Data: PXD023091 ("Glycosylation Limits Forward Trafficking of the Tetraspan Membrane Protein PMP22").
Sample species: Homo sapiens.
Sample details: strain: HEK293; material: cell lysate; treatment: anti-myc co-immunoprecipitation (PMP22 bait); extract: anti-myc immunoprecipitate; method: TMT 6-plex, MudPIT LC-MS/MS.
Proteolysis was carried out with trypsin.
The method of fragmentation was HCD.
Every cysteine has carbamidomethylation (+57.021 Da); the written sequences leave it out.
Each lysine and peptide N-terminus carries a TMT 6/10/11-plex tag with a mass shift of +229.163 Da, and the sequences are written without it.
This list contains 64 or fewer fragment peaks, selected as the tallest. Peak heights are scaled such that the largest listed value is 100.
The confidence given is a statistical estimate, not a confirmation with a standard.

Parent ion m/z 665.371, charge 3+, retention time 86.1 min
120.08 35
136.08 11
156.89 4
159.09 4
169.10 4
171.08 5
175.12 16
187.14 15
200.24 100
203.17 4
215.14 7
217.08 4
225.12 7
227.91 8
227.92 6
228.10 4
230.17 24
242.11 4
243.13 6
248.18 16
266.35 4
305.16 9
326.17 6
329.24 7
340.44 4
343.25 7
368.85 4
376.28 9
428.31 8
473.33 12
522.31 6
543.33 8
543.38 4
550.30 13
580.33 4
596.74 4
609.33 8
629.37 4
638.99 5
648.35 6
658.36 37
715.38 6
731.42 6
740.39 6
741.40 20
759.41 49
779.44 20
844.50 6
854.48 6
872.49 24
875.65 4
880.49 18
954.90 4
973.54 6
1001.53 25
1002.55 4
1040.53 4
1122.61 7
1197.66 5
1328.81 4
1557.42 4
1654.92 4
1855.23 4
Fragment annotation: y1+ (175.12), y4+ (522.31), y5+ (609.33), y7+ (779.44), y8+ (880.49), y10+ (1122.61), b1+ (329.24), b2+ (428.31), b3+ (543.33), b4+ (658.36), b5+ (759.41), b6+ (872.49), b7+ (1001.53), y2-NH3+ (305.16), y6-H2O+ (648.35), b5-H2O+ (741.40), b6-H2O+ (854.48), b9-H2O+ (1197.66), b14-H2O+ (1654.92), a5+ (731.42), a6+ (844.50), a7+ (973.54), TL-CO internal (187.14), TL internal (215.14), DT internal (217.08), LE-H2O internal (225.12), LE internal (243.13), Imm-F (120.08), tag ion (230.17)
Shortlist: {"VVDDTLELTLGSTVFR": "confident"}
Elemental formula: C86[13C]4H149N20[15N]O29
Monoisotopic mass: 1993.0935 Da
Explained intensity: 58%
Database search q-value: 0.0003
From protein: A-kinase anchor protein 11 (AKAP11, Q9UKA4)
Residues: 1547-1562
Protein's organism: Homo sapiens
Neutral mass: 1993.091 Da